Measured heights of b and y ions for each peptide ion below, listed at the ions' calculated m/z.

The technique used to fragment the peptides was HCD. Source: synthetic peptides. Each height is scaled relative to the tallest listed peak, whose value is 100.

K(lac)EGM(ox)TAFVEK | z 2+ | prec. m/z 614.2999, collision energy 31
147.113	100	y1
276.155	34	y2
330.166	60	b2
375.224	26	y3
387.187	38	b3
421.210	6	y7++
427.192	9	b7++
476.726	5	b8++
522.292	12	y4
534.223	10	b4
541.247	8	b9++
593.329	6	y5
694.377	20	y6
706.308	2	b6
841.412	19	y7
898.434	70	y8
952.444	11	b8
1027.476	10	y9

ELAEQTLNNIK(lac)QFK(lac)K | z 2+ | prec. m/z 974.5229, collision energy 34
147.113	34	y1
243.134	55	b2
314.171	26	b3
347.229	68	y2
443.214	12	b4
494.297	65	y3
571.272	8	b5
622.356	50	y4
672.320	10	b6
822.472	100	y5
935.556	27	y6
1049.599	43	y7
1163.642	74	y8
1276.726	36	y9
1377.774	45	y10
1505.832	12	y11
1634.875	6	y12

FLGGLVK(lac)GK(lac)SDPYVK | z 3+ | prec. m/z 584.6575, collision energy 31
147.113	85	y1
246.181	15	y2
261.160	53	b2
311.166	6	y5++
318.181	1	b3
375.203	26	b4
409.245	3	y3
454.740	9	y7++
488.287	17	b5
506.297	100	y4
583.309	14	y9++
587.355	30	b6
621.324	21	y5
632.843	6	y10++
708.356	57	y6
787.471	1	b7
908.472	17	y7
965.494	87	y8
1165.610	21	y9
1264.678	3	y10

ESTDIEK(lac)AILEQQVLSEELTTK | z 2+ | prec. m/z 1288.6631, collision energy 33
147.113	49	y1
217.082	52	b2
248.160	68	y2
349.208	75	y3
433.157	87	b4
462.292	62	y4
546.241	47	b5
591.335	64	y5
720.377	40	y6
807.409	97	y7
920.494	100	y8
1019.562	35	y9
1517.806	44	y13

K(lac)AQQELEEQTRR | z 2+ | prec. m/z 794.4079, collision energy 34
175.119	100	y1
272.160	44	b2
400.219	57	b3
466.251	17	y7++
528.278	14	b4
560.326	11	y4
658.831	16	y10++
689.369	25	y5
694.350	13	y11++
770.404	7	b6
899.447	9	b7
931.496	17	y7
1028.490	7	b8
1060.538	9	y8
1188.597	7	y9
1257.596	9	b10
1413.697	25	b11